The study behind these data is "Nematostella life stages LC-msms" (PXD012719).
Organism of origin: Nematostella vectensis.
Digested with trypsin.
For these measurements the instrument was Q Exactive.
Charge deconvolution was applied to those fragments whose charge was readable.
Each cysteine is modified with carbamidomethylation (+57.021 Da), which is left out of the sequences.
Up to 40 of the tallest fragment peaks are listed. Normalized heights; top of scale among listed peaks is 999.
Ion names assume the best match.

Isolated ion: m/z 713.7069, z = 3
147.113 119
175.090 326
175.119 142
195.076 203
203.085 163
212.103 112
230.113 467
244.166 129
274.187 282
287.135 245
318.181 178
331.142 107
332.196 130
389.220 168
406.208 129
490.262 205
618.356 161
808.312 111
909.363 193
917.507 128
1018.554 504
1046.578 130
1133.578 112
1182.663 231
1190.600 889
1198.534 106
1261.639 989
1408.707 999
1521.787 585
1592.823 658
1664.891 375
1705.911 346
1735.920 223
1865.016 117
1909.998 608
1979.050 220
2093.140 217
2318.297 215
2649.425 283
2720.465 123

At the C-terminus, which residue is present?
Arginine, written R.

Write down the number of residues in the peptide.
20 amino acid residues.

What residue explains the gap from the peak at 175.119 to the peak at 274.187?
Observed difference: 99.068. Matching residue: valine (V). Residue mass: 99.068.

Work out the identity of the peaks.
175.119: y1 +R, 274.187: y2 +V, 490.262: y4 +SE, 618.356: y5 +K, 917.507: y8 +GEI, 1018.554: y9 +T, 1133.578: y10 +D, 1190.600: y11 +G, 1261.639: y12 +A, 1408.707: y13 +F, 1592.823: y15 +AL, 1705.911: y16 +L, 1909.998: y18 +GF, 230.113: b2 +TQ, 287.135: b3 +G, 212.103: b2-H2O, 318.181: int GFL, 332.196: int FLA, 389.220: int GFLA

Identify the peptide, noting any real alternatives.
TQGFLALFAGDTGEIKSEVR
Certainty: 99%
Next best: none

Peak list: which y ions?
y1, y2, y4, y5, y8, y9, y10, y11, y12, y13, y15, y16 and y18.

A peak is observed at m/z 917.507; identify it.
m/z 917.507 is identified as y8, representing the last 8 residues (GEIKSEVR), charge 1+.

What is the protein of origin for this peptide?
RuvB-like helicase (NEMVEDRAFT_v1g243663, A7S8Z2), residues 378 to 397.